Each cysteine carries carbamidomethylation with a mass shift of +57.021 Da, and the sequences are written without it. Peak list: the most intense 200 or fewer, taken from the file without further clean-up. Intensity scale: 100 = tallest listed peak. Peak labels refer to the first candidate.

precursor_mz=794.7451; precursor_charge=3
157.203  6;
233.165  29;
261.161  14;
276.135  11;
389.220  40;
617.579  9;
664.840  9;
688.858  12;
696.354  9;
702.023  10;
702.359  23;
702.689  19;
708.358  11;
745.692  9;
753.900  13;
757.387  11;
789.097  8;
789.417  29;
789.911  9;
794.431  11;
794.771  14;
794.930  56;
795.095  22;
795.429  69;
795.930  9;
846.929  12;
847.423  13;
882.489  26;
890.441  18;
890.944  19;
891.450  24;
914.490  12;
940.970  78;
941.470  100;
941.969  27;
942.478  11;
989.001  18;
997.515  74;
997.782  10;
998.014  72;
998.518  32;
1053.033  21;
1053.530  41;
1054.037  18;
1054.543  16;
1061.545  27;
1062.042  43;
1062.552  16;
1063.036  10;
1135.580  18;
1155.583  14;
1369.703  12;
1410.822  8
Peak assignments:
233.165	a2
261.161	b2
276.135	int. FQ
389.220	b3
664.840	b12^2
753.900	y14^2
789.417	y15^2
846.929	y16^2
847.423	y16^2 13C
882.489	y8
890.441	y17^2
890.944	y17^2 13C
891.450	y17^2 13C2
940.970	y18^2
941.470	y18^2 13C
941.969	y18^2 13C2
942.478	y18^2 13C3
989.001	y19-NH3^2
997.515	y9
998.518	y9 13C
1053.033	y20-NH3^2
1053.530	y20-NH3^2 13C
1054.037	y20-NH3^2 13C2
1054.543	y20-NH3^2 13C3
1061.545	y20^2
1062.042	y20^2 13C
1062.552	y20^2 13C2
1155.583	y11
1369.703	y13
Ranked matches:
- IFQITSN[Deamidated]AHTLTGDGPGVLFHR, 0.99
Modifications: deamidation on N7
Elemental formula: C107H164N30O32
Bonds covered: 12 of 21
Taxon: Ferrimicrobium acidiphilum
Neutral mass: 2381.213 Da
Order taken from the database: I1-F2, T10-L11, G15-R22

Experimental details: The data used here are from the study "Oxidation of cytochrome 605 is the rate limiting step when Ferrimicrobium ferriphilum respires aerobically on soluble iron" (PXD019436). Organism of origin: Ferrimicrobium acidiphilum DSM 19497. Experimental condition: strain: DSM 19497; material: cells. Protease for the digest: trypsin. Which instrument and fragmentation? Orbitrap Fusion and HCD.